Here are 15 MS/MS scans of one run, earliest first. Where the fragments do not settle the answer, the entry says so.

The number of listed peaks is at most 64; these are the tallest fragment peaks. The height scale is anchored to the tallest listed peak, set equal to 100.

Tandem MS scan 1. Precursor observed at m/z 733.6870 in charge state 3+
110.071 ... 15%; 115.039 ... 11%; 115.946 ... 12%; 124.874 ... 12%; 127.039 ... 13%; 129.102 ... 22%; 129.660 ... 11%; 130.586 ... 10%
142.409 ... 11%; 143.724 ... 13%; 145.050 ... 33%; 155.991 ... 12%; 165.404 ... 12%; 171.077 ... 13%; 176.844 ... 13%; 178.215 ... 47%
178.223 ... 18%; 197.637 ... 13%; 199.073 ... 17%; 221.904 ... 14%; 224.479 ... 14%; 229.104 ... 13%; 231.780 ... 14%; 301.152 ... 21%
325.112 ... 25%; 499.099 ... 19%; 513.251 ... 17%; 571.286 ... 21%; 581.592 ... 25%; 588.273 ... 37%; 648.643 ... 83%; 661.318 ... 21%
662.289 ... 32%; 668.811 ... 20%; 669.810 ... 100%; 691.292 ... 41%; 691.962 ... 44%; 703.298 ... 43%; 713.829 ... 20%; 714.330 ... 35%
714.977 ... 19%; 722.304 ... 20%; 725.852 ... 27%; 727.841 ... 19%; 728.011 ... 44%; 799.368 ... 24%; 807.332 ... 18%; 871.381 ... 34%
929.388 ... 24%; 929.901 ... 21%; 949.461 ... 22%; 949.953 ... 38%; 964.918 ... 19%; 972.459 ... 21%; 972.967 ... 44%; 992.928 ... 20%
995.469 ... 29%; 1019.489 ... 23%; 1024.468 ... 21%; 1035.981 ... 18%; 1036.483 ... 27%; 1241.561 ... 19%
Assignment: no reliable match

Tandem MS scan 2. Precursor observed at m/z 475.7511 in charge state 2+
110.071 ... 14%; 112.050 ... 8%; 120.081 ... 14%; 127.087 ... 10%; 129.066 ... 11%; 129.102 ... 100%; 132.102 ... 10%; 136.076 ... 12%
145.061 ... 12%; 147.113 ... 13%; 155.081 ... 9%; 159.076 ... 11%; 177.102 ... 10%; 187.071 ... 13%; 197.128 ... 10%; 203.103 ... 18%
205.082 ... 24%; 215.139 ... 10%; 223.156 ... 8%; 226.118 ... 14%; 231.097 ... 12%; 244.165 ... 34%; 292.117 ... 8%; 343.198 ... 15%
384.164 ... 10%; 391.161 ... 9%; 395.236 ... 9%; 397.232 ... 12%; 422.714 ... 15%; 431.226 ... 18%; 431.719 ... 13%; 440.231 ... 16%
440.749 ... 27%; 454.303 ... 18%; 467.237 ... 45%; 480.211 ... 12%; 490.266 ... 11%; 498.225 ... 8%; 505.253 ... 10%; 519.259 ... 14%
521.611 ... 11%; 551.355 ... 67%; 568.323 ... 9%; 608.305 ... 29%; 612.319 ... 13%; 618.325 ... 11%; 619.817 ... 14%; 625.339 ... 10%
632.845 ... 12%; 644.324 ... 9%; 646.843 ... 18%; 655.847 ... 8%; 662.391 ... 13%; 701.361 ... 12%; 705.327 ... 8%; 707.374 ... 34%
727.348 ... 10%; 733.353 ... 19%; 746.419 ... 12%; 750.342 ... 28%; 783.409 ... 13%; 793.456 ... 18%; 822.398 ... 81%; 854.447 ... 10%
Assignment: KDVKFGADA
Probability: 98%
Error: +0.8 ppm
Protein: 60 kDa heat shock protein, mitochondrial (HSPD1, P10809)
Residues: 28-36
Assignments:
822.398	y8
467.237	precursor-NH3²⁺
707.374	y7
608.305	y6
205.082	y2
431.226	b8²⁺
343.198	b3
422.714	b8-NH3²⁺
226.118	b2-H2O
120.081	imm. F
187.071	y2-H2O
480.211	y5
746.419	b7
490.266	internal-DVKF
391.161	internal-FGAD

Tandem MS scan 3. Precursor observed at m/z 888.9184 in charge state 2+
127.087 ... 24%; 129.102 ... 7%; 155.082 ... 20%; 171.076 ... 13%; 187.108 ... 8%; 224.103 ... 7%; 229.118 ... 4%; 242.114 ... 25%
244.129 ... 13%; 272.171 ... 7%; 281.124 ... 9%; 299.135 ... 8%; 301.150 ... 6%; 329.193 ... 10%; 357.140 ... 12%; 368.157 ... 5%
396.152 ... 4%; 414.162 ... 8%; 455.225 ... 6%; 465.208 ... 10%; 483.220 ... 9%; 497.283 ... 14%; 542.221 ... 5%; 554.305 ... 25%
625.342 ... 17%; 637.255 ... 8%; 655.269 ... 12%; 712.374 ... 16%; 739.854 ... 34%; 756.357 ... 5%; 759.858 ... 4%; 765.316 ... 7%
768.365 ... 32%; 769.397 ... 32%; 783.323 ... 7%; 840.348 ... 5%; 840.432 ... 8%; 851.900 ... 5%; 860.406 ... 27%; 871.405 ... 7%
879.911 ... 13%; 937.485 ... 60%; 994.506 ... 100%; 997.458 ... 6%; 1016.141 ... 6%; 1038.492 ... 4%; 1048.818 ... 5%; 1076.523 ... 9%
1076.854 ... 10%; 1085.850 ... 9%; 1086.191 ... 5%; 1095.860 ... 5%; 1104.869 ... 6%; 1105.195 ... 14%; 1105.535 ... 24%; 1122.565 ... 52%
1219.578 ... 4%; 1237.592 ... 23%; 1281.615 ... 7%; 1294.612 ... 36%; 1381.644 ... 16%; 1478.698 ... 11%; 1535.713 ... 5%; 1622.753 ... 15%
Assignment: unknown

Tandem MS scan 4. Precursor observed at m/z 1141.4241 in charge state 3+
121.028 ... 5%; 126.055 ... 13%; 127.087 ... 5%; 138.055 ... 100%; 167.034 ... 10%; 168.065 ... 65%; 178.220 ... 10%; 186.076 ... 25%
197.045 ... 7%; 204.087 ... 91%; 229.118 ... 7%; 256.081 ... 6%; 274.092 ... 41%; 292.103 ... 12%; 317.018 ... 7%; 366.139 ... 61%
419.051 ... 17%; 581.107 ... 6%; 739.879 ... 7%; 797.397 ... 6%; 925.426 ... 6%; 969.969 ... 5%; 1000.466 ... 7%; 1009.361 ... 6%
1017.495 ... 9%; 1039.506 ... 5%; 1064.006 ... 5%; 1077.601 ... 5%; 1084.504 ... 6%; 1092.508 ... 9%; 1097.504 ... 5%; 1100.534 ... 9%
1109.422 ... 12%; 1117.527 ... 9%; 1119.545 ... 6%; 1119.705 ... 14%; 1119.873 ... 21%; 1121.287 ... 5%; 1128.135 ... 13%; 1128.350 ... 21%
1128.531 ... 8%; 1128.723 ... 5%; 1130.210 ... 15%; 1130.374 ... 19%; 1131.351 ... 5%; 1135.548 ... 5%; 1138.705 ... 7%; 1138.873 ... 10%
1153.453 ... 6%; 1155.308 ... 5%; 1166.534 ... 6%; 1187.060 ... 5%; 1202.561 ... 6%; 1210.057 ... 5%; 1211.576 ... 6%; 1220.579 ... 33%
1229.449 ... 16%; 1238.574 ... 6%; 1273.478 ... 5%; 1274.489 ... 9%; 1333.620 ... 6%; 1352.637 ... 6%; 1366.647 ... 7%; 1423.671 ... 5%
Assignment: unassigned

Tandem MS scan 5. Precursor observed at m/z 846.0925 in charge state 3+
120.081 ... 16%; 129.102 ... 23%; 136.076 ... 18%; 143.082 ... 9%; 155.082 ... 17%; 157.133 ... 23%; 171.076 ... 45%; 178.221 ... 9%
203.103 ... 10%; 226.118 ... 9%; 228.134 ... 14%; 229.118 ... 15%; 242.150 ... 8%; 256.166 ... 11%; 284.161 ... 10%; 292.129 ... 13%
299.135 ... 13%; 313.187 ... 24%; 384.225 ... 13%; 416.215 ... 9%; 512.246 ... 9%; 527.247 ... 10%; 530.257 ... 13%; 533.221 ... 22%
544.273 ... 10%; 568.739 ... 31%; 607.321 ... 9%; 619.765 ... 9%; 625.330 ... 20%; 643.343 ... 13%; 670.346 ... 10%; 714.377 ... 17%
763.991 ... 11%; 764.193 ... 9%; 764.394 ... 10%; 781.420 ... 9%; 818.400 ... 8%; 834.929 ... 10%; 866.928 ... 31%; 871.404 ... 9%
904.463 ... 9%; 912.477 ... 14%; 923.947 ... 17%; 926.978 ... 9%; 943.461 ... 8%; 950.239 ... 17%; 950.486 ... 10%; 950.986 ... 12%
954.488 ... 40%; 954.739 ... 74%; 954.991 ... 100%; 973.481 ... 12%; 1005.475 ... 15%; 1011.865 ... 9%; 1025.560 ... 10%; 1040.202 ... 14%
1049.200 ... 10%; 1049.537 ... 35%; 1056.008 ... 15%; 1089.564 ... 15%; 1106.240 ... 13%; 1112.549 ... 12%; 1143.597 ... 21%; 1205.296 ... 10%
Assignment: no peptide assigned

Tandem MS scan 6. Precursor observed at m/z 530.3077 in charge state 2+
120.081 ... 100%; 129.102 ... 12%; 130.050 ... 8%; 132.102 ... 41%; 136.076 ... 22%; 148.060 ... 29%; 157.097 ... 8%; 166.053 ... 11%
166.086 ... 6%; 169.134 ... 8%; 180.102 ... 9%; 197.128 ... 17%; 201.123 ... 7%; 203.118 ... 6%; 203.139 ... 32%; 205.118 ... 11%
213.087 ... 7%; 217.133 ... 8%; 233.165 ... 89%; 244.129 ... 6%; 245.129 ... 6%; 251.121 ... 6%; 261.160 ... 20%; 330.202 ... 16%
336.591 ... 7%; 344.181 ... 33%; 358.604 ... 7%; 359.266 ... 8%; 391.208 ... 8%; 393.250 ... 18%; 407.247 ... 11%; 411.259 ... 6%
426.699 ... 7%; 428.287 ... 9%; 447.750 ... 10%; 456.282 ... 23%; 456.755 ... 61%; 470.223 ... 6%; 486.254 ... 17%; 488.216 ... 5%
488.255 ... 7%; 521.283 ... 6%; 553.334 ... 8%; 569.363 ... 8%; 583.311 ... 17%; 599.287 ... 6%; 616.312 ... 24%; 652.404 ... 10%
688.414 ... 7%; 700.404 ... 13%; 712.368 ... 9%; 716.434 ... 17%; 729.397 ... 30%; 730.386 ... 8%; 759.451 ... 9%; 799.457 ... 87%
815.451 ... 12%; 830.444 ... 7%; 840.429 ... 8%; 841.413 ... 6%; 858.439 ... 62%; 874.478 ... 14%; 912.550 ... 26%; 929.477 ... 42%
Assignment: unknown
A peptide near this m/z would explain some peaks: KLMDQLEAL/2 at m/z 530.79, with y1 132.102, y2 203.139, b4 488.255, b5 616.312, b6 729.397, b7 858.439, b8 929.477

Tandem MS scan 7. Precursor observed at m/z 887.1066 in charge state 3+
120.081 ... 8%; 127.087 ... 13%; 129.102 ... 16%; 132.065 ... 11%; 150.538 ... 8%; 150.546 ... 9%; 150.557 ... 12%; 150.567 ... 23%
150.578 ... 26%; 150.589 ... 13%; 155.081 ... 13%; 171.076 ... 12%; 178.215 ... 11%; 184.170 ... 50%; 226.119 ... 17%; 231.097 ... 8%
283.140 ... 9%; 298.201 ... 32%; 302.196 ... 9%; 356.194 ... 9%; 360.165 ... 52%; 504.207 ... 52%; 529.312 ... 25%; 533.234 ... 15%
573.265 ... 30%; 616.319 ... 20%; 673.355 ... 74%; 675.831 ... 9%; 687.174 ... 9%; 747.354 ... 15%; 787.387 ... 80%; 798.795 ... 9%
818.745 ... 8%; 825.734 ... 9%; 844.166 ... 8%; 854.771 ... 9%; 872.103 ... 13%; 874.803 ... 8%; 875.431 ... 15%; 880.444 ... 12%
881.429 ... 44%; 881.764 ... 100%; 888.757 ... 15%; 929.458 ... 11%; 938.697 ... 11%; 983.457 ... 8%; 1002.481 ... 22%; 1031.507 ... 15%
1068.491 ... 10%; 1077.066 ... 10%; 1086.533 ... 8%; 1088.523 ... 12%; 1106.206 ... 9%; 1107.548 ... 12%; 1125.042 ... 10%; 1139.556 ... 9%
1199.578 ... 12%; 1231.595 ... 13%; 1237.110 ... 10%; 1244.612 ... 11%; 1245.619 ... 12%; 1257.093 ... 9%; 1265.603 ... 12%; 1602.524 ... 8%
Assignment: no peptide assigned

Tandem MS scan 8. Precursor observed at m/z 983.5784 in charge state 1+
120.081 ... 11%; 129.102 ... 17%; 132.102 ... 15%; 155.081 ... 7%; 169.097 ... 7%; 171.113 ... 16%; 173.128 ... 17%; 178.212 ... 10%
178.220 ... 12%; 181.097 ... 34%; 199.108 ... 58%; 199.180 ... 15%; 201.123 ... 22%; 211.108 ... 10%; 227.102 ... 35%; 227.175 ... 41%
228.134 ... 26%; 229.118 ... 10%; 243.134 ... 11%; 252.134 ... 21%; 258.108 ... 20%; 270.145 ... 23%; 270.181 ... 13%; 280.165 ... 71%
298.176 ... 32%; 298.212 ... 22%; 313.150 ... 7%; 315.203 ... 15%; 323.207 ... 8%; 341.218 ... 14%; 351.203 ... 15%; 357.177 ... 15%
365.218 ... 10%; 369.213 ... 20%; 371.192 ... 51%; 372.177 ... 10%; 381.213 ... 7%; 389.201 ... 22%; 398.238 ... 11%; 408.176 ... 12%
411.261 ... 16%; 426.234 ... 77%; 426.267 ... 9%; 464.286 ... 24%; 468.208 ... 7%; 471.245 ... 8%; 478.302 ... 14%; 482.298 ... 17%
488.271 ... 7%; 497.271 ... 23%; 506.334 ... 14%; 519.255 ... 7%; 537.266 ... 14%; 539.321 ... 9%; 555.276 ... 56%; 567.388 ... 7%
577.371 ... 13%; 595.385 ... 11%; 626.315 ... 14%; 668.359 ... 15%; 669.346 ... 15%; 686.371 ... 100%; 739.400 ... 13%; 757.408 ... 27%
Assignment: ILAPTVQEL
Probability: 90%
Error: +1.2 ppm
Protein: ATP-dependent RNA helicase DDX1 (DDX1, Q92499)
Residues: 707-715
Assignments:
686.371	y6
426.234	internal-PTVQ
280.165	internal-PTV-H2O
555.276	internal-PTVQE
371.192	y3-H2O
227.175	b2
298.176	internal-PTV
757.408	y7
270.145	internal-APT
298.212	b3
389.201	y3
252.134	internal-APT-H2O
369.213	internal-APTV
357.177	internal-VQE
668.359	y6-H2O
199.180	a2
669.346	y6-NH3
132.102	y1
478.302	b5-H2O
739.400	y7-H2O
577.371	b6-H2O
243.134	y2-H2O
595.385	b6
471.245	y4-NH3
567.388	a6
488.271	y4

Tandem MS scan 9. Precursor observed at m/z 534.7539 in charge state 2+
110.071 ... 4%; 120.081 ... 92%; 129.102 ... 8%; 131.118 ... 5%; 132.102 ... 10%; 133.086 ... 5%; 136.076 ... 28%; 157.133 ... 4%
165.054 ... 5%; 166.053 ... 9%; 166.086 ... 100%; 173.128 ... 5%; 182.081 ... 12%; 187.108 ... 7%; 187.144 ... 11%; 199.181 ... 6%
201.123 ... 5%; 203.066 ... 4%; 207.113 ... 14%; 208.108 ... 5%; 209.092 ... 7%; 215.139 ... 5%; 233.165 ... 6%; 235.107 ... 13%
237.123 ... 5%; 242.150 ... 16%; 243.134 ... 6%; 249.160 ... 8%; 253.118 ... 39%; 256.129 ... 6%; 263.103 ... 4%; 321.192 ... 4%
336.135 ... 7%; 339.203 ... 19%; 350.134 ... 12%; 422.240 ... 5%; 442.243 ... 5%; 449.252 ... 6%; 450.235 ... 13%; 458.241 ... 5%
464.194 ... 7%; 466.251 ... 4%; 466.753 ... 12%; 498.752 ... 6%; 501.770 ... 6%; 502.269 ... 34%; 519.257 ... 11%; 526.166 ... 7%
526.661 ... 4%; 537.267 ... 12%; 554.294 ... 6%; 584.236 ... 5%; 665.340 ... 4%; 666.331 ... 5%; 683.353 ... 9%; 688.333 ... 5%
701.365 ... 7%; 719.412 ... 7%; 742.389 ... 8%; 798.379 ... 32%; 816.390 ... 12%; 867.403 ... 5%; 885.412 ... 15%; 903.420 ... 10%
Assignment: QPLQSFDSF
Probability: 95%
Error: +0.8 ppm
Protein: Transcription factor MafB (MAFB, Q9Y5Q3)
Residues: 119-127
Assignments:
166.086	y1
120.081	imm. F
253.118	y2
798.379	b7-H2O
339.203	b3
242.150	internal-LQ
885.412	b8-H2O
450.235	b4-NH3
235.107	y2-H2O
537.267	b5-NH3
816.390	b7
350.134	y3-H2O
903.420	b8
683.353	b6-H2O
209.092	b2-NH3
701.365	b6
449.252	b4-H2O
554.294	b5
208.108	b2-H2O
688.333	internal-PLQSFD
584.236	y5-H2O
203.066	internal-DS
321.192	b3-H2O
263.103	internal-FD

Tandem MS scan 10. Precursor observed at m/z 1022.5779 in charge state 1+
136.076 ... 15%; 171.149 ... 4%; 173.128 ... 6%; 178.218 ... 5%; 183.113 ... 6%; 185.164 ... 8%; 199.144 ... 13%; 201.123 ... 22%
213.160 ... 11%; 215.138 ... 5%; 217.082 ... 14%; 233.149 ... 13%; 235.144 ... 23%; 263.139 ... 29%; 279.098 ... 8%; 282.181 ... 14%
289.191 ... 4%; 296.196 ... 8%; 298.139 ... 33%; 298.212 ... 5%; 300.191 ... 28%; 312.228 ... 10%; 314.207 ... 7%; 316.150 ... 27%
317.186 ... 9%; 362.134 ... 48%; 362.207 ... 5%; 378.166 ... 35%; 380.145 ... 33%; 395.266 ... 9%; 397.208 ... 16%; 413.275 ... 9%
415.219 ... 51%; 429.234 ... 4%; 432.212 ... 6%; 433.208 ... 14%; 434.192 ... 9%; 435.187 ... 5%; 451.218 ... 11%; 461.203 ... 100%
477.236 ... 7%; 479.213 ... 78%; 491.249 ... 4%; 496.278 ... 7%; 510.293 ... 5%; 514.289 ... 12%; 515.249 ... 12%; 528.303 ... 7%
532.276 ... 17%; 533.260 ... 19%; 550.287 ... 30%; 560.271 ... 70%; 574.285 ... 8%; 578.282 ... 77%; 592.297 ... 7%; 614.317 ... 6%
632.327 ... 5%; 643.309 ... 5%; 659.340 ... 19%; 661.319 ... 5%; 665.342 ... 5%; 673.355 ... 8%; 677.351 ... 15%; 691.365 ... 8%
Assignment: VYDTVVITL
Probability: 95%
Error: +1.0 ppm
Protein: Coagulation factor VIII (F8, P00451)
Residues: 99-107
Assignments:
461.203	b4-H2O
479.213	b4
578.282	b5
560.271	b5-H2O
415.219	internal-DTVV
362.134	internal-YDT-H2O
378.166	b3
298.139	internal-DTV-H2O
380.145	internal-YDT
550.287	a5
263.139	b2
300.191	internal-TVV
316.150	internal-DTV
235.144	a2
201.123	internal-TV
659.340	b6-H2O
136.076	imm. Y
677.351	b6
217.082	internal-DT
282.181	internal-TVV-H2O
199.144	internal-VV
233.149	y2
451.218	a4
213.160	internal-VI
312.228	internal-VVI
413.275	internal-TVVI
279.098	internal-YD
185.164	internal-VI-CO
296.196	internal-VIT-H2O
314.207	internal-VIT
173.128	internal-TV-CO
183.113	internal-TV-H2O
215.138	y2-H2O
171.149	internal-VV-CO

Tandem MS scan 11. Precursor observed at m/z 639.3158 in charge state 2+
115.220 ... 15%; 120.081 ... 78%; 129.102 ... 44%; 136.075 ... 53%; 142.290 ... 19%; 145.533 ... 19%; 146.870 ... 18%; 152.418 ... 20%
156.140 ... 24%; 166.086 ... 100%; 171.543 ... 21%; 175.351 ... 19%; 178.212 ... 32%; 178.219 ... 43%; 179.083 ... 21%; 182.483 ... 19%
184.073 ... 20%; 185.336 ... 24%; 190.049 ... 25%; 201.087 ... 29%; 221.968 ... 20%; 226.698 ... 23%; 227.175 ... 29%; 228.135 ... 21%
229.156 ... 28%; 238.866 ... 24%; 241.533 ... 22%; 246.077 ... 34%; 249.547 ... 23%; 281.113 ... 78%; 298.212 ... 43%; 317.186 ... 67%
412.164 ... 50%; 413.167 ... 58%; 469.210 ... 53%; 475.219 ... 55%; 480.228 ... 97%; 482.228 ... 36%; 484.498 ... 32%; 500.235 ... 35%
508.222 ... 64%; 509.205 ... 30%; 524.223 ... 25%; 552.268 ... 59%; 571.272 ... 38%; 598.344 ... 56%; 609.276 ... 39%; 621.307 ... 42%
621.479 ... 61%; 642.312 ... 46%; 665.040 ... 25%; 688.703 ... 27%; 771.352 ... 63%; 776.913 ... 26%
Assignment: AEIDAAAELIDF
Probability: 98%
Error: -1.3 ppm
Protein: Delta-1-pyrroline-5-carboxylate dehydrogenase, mitochondrial (ALDH4A1, P30038)
Residues: 158-169
Assignments:
166.086	y1
281.113	y2
120.081	imm. F
771.352	b8
642.312	b7
571.272	b6
482.228	b5-H2O
500.235	b5
201.087	b2

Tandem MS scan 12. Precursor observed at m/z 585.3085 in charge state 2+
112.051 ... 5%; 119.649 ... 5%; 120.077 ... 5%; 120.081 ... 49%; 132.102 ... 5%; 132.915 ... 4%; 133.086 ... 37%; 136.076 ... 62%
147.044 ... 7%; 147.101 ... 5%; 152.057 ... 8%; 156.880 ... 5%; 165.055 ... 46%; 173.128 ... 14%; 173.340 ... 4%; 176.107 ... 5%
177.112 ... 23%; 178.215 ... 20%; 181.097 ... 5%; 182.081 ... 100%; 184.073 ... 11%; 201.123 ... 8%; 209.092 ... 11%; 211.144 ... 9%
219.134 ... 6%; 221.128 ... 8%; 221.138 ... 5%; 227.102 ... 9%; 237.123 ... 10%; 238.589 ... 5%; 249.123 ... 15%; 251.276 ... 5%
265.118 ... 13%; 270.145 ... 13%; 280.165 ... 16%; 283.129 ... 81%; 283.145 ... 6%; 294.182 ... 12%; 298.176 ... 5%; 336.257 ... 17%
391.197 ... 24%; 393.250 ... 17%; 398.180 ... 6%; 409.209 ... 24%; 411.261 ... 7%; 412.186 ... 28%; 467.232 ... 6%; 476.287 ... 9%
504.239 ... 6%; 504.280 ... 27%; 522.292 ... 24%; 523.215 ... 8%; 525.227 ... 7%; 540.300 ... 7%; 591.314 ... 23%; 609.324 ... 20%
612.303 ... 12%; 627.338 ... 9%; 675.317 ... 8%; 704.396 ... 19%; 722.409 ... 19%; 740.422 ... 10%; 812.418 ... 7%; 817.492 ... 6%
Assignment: EPLSISIFTY
Probability: 99%
Error: +0.7 ppm
Protein: S-adenosylmethionine synthase isoform type-1 (MAT1A, Q00266)
Residues: 326-335
Assignments:
182.081	y1
283.129	y2
136.076	imm. Y
120.081	imm. F
412.186	y3-H2O
522.292	b5-H2O
409.209	b4-H2O
609.324	b6-H2O
722.409	b7-H2O
280.165	internal-PLS-H2O
249.123	internal-FT
173.128	internal-LS-CO
265.118	y2-H2O
612.303	y5-H2O
209.092	b2-H2O
740.422	b7
211.144	internal-PL
627.338	b6
227.102	b2
201.123	internal-LS
221.128	internal-FT-CO
812.418	y7-H2O
540.300	b5
411.261	internal-PLSI
298.176	internal-PLS

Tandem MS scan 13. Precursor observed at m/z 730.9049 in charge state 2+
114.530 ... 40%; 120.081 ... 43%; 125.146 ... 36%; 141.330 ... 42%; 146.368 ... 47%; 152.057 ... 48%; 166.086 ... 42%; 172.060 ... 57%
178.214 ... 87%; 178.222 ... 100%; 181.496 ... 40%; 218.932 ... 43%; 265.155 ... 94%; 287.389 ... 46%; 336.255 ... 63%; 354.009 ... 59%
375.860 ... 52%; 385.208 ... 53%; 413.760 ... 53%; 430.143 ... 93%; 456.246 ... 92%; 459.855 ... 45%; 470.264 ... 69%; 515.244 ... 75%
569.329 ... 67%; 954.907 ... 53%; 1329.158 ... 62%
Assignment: ADVVAIIGTQDIVF
Probability: 90%
Error: +2.1 ppm
Protein: NADH dehydrogenase [ubiquinone] iron-sulfur protein 2, mitochondrial (NDUFS2, O75306)
Residues: 445-458
Assignments:
265.155	y2
456.246	b5
569.329	b6
385.208	b4
120.081	imm. F
166.086	y1

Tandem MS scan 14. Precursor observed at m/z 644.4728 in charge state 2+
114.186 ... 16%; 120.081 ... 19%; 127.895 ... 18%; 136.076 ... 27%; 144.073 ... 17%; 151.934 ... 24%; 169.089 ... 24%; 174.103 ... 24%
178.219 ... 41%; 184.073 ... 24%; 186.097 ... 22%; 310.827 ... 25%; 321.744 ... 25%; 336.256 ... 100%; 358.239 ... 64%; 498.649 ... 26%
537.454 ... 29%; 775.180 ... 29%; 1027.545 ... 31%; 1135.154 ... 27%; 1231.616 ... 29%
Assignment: unidentified

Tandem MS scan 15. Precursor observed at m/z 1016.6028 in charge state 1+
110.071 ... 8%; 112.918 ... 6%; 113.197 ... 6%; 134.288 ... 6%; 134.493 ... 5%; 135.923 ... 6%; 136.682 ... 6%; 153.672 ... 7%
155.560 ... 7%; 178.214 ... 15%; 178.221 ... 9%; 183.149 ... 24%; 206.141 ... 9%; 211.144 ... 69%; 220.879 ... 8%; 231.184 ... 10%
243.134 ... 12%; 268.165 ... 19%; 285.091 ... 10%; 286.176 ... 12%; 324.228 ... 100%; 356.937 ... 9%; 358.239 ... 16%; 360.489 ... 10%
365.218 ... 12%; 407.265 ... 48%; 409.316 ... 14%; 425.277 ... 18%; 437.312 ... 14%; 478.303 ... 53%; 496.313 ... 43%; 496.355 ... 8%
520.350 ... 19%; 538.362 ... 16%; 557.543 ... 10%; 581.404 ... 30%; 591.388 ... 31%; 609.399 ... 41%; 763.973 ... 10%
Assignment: LPLLTAIEF
Probability: 90%
Error: +0.1 ppm
Protein: Pantetheine hydrolase VNN2 (VNN2, O95498)
Residues: 242-250
Assignments:
324.228	b3
211.144	b2
496.313	internal-PLLTA
609.399	b6
591.388	b6-H2O
581.404	a6
183.149	a2
520.350	b5-H2O
268.165	internal-LTA-H2O
425.277	internal-PLLT
538.362	b5
437.312	b4
409.316	a4
286.176	internal-LTA
243.134	internal-IE

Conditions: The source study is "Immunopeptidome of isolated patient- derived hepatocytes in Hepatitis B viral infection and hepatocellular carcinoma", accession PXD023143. The sample was obtained from Homo sapiens. Sample conditions: extract: HLA-I bound peptides (immunoprecipitation). Protease digestion: not performed. Which instrument and fragmentation? Orbitrap Fusion Lumos and HCD.